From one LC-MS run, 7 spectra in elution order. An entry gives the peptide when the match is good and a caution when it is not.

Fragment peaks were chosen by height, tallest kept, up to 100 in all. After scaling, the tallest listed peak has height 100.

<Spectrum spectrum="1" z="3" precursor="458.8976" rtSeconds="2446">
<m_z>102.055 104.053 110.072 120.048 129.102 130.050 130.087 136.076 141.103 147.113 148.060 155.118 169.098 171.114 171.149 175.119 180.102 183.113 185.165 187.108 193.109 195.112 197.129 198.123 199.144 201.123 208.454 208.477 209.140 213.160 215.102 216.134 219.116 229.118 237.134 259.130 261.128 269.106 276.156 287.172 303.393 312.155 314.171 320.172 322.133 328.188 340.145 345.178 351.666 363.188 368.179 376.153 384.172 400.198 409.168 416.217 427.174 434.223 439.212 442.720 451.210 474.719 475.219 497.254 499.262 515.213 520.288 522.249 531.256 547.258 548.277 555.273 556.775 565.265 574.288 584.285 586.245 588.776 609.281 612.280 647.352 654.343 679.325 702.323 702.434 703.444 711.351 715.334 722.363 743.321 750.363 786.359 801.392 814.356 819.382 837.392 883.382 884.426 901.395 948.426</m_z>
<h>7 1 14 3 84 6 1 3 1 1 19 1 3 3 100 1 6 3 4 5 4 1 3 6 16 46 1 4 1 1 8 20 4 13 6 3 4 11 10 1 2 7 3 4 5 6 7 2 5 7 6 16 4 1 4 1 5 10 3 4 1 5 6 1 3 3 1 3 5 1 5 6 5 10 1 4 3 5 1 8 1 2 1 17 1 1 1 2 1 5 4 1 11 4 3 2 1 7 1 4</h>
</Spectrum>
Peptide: unassigned

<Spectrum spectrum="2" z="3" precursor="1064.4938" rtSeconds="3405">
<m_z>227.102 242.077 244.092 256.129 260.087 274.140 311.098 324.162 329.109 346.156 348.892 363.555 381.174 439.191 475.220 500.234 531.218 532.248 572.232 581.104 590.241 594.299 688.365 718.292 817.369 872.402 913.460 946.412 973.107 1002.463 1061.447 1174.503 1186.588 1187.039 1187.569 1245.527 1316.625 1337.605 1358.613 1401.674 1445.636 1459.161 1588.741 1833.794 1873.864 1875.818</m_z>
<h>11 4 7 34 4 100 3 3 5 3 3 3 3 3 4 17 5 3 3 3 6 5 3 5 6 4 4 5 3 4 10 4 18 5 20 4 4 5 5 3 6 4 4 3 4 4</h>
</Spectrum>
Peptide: DGSSKDQVEDLALNESGEEPQ(deam)RPAHPEPGT at M+1
ID confidence: 50%
Other possibilities: DGSSKDQVEDLALN(deam)ESGEEPQRPAHPEPGT at M+1 (35%); DGSSKDQVEDLALNESGEEPQRPAHPEPGT at M+2 (10%)
Peak assignments (best match):
* 227.102 = EP internal
* 242.077 = b3-H2O
* 244.092 = DQ internal
* 256.129 = y3-H2O
* 260.087 = b3
* 274.140 = y3
* 329.109 = b4-H2O
* 381.174 = PEPG internal
* 475.220 = b5
* 500.234 = y5
* 531.218 = b10(2+)
* 532.248 = PAHPE internal
* 572.232 = b6-H2O
* 590.241 = b6
* 594.299 = y11(2+)
* 718.292 = b7
* 817.369 = b8
* 946.412 = b9
* 1061.447 = b10
* 1174.503 = b11
* 1187.569 = y11
* 1316.625 = y12
* 1337.605 = b25-NH3(2+)
* 1358.613 = y25(2+)
* 1459.161 = b27(2+)

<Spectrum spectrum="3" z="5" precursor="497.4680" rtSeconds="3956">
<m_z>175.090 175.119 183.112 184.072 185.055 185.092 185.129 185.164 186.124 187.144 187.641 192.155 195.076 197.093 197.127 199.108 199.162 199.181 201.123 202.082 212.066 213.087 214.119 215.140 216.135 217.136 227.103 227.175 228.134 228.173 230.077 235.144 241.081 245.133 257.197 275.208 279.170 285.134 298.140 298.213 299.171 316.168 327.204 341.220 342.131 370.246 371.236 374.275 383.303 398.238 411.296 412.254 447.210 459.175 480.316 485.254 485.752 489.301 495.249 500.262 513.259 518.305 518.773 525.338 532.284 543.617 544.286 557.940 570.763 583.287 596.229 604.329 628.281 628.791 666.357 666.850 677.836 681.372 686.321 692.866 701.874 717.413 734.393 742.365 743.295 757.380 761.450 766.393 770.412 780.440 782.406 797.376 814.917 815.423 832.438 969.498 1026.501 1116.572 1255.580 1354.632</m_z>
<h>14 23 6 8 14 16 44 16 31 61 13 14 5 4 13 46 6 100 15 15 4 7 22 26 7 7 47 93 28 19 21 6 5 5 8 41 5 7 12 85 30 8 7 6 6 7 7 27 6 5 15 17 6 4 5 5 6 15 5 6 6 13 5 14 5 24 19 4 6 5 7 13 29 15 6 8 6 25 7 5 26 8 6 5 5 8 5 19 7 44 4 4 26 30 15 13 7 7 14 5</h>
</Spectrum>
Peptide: IIAINVNDPEASKFHDIDDVKK at M+2
ID confidence: 85%
Other possibilities: IIAINVN(deam)DPEASKFHDIDDVKK at M+1 (15%)
Peak assignments (best match):
* 187.641 = y3(2+)
* 199.181 = a2
* 227.175 = b2
* 257.197 = y2-H2O
* 275.208 = y2
* 298.140 = PEA internal
* 298.213 = b3
* 299.171 = AIN internal
* 327.204 = INV internal
* 342.131 = DPE internal
* 374.275 = y3
* 383.303 = a4
* 398.238 = AINV internal
* 411.296 = b4
* 412.254 = IAIN internal
* 459.175 = DIDD internal
* 485.254 = y8(2+)
* 485.752 = y8(2+) isotope
* 489.301 = y4
* 500.262 = SKFH internal
* 525.338 = b5
* 543.617 = y14(3+)
* 604.329 = y5
* 666.357 = y11(2+)
* 692.866 = y12-H2O(2+)
* 701.874 = y12(2+)
* 717.413 = y6
* 757.380 = y13-H2O(2+)
* 766.393 = y13(2+)
* 814.917 = y14(2+)
* 815.423 = y7-NH3
* 832.438 = y7
* 969.498 = y8
* 1116.572 = y9

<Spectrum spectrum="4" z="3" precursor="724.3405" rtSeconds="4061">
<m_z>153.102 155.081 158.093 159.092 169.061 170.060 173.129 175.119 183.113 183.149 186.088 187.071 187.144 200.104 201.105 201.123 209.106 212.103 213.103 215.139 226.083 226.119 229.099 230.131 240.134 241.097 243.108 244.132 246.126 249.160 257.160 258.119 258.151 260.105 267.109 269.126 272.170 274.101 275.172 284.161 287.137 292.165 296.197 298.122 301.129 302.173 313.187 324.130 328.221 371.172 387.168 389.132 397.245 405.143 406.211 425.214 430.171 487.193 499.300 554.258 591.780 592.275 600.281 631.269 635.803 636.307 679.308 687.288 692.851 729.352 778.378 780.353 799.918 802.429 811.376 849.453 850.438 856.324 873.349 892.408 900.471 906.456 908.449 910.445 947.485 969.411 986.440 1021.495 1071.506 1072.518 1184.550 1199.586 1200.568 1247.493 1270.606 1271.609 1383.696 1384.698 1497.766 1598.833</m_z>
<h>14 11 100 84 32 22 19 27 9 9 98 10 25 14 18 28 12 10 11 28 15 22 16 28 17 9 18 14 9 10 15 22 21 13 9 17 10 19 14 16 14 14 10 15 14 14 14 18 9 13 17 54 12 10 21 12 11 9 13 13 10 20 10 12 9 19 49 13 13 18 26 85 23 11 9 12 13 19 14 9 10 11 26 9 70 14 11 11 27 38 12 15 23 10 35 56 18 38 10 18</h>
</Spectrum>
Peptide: WAEYHADIYDKVSGEMQK at M+1
ID confidence: 99%
Peak assignments:
* 159.092 = W immonium
* 230.131 = a2
* 257.160 = y2-H2O
* 258.119 = b2
* 275.172 = y2
* 387.168 = b3
* 406.211 = y3
* 592.275 = y5
* 679.308 = y6
* 687.288 = b5
* 778.378 = y7
* 873.349 = b7
* 892.408 = y15(2+)
* 906.456 = y8
* 986.440 = b8
* 1021.495 = y9
* 1184.550 = y10

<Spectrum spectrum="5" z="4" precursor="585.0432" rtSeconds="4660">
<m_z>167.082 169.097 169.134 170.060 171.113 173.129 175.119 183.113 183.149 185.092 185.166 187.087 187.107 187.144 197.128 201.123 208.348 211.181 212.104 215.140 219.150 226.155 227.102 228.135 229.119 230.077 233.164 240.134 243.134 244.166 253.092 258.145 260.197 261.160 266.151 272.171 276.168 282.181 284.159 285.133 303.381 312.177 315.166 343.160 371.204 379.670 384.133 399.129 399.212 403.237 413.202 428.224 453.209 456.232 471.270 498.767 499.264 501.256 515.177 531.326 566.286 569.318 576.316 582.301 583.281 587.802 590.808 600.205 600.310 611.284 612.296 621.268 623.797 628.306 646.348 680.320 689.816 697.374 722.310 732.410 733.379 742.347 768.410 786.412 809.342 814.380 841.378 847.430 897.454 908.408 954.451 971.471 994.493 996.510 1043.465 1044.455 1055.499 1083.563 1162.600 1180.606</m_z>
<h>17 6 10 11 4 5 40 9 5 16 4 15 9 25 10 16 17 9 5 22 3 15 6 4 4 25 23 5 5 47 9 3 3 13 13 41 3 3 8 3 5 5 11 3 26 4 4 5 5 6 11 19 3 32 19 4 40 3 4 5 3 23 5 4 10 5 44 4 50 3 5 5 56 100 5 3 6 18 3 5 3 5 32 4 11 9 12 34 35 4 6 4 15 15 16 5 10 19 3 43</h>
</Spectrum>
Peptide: RVDGAEWGGDLPSVEAQLGSHR at M+1
ID confidence: 99%
Peak assignments:
* 175.119 = y1
* 230.077 = GGD internal
* 240.134 = LGS-H2O internal
* 258.145 = LGS internal
* 266.151 = PSV-H2O internal
* 284.159 = PSV internal
* 312.177 = y2
* 343.160 = VDGA internal
* 371.204 = b3
* 399.212 = y3
* 413.202 = DLPS internal
* 428.224 = b4
* 456.232 = y4
* 471.270 = a5
* 498.767 = y9(2+)
* 499.264 = b5
* 569.318 = y5
* 582.301 = y11-NH3(2+)
* 590.808 = y11(2+)
* 600.310 = a6
* 611.284 = b6-NH3
* 612.296 = PSVEAQ internal
* 628.306 = b6
* 697.374 = y6
* 733.379 = y14(2+)
* 768.410 = y7
* 814.380 = b7
* 897.454 = y8
* 996.510 = y9
* 1043.465 = b10
* 1083.563 = y10
* 1162.600 = y11-H2O
* 1180.606 = y11

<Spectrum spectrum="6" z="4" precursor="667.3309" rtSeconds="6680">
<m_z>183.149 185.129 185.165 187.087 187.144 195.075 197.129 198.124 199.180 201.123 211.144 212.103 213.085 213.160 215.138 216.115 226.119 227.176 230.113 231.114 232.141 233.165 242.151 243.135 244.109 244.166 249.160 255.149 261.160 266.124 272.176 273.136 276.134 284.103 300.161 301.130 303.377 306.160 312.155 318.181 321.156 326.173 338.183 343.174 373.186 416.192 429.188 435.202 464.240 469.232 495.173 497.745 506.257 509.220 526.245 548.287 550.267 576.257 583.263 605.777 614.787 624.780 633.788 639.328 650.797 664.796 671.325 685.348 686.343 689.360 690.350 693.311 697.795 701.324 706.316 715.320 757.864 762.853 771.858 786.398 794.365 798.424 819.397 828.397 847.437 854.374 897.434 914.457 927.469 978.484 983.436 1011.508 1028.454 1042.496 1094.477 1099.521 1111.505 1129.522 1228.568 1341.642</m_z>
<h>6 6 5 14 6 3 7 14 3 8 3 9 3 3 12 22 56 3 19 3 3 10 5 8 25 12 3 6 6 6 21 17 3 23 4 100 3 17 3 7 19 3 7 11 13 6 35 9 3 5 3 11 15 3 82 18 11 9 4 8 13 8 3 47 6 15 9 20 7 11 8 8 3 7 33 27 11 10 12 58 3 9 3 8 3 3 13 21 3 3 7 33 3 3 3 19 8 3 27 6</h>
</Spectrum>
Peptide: YHQFIVECHGNTLLPQFLGMYR
ID confidence: 99%
Peak assignments:
* 183.149 = LP-CO internal
* 185.165 = IV-CO internal
* 187.144 = TL-CO internal
* 197.129 = TL-H2O internal
* 198.124 = PQ-CO internal
* 199.180 = LL-CO internal
* 211.144 = LP internal
* 213.160 = IV internal
* 215.138 = TL internal
* 226.119 = PQ internal
* 227.176 = LL internal
* 233.165 = FI-CO internal
* 261.160 = FI internal
* 266.124 = HQ internal
* 273.136 = a2
* 276.134 = QF internal
* 301.130 = b2
* 318.181 = FLG internal
* 321.156 = y2-NH3
* 338.183 = y2
* 373.186 = PQF internal
* 429.188 = b3
* 497.745 = y8-NH3(2+)
* 506.257 = y8(2+)
* 509.220 = y4-NH3
* 526.245 = y4
* 576.257 = b4
* 639.328 = y5
* 664.796 = b11(2+)
* 671.325 = b5-H2O
* 706.316 = b12-H2O(2+)
* 715.320 = b12(2+)
* 762.853 = b13-H2O(2+)
* 771.858 = b13(2+)
* 786.398 = y6
* 819.397 = b14-H2O(2+)
* 828.397 = b14(2+)
* 897.434 = y7-NH3
* 914.457 = y7
* 1011.508 = y8

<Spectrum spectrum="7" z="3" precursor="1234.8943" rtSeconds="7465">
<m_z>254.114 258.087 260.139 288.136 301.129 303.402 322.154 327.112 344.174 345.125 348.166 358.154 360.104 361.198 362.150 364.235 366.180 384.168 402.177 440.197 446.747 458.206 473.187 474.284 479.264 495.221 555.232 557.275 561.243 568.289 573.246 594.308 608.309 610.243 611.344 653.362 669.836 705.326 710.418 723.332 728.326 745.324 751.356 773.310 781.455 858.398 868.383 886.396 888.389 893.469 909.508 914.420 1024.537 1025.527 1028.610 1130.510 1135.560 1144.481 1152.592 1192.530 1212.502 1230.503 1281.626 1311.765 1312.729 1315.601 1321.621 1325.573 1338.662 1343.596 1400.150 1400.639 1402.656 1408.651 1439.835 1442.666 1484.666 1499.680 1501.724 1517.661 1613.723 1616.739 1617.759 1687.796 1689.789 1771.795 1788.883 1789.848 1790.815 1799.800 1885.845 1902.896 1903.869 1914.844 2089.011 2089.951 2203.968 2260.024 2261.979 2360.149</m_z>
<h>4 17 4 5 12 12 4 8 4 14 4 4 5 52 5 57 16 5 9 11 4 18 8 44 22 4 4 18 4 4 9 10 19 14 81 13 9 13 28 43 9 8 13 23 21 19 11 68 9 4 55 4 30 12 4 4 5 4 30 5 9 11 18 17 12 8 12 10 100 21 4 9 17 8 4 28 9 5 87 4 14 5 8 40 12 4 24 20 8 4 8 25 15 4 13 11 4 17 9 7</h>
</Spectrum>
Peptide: LHLDEDYPC(cam)SLVGNWNTWYGEQDQAVHLWR at M+1
ID confidence: 90%
Peak assignments:
* 260.139 = TW-CO internal
* 288.136 = TW internal
* 301.129 = NW internal
* 327.112 = PC(cam)S-H2O internal
* 344.174 = y2-NH3
* 345.125 = PC(cam)S internal
* 358.154 = GNW internal
* 360.104 = DED internal
* 361.198 = y2
* 364.235 = b3
* 366.180 = HLD internal
* 384.168 = WNT-H2O internal
* 402.177 = WNT internal
* 446.747 = y7-NH3(2+)
* 458.206 = PC(cam)SL internal
* 473.187 = LDED internal
* 474.284 = y3
* 479.264 = b4
* 495.221 = HLDE internal
* 557.275 = PC(cam)SLV internal
* 568.289 = y9-NH3(2+)
* 594.308 = y4-NH3
* 608.309 = b5
* 611.344 = y4
* 669.836 = y11(2+)
* 705.326 = b6-H2O
* 710.418 = y5
* 723.332 = b6
* 751.356 = y12(2+)
* 781.455 = y6
* 858.398 = a7
* 868.383 = b7-H2O
* 886.396 = b7
* 909.508 = y7
* 1024.537 = y8
* 1130.510 = y18(2+)
* 1135.560 = y9-NH3
* 1152.592 = y9
* 1212.502 = b10-H2O
* 1230.503 = b10
* 1281.626 = y10
* 1315.601 = a11
* 1321.621 = y11-NH3
* 1325.573 = b11-H2O
* 1338.662 = y11
* 1343.596 = b11
* 1400.150 = y23-NH3(2+)
* 1408.651 = y23(2+)
* 1442.666 = b12
* 1484.666 = y12-NH3
* 1499.680 = b13
* 1501.724 = y12
* 1613.723 = b14
* 1687.796 = y13
* 1771.795 = y14-NH3
* 1799.800 = b15
* 1885.845 = y15-NH3
* 1902.896 = y15
* 2260.024 = y18

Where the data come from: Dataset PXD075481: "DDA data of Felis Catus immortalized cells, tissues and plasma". The sample was obtained from Felis catus. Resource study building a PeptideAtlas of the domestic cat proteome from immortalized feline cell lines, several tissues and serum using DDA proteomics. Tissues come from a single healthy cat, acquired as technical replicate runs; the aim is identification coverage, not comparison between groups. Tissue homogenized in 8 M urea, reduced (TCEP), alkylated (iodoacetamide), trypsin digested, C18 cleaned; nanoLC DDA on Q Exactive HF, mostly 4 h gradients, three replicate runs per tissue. Enzyme used for proteolysis: trypsin. Recorded with HCD fragmentation (instrument: Q Exactive HF).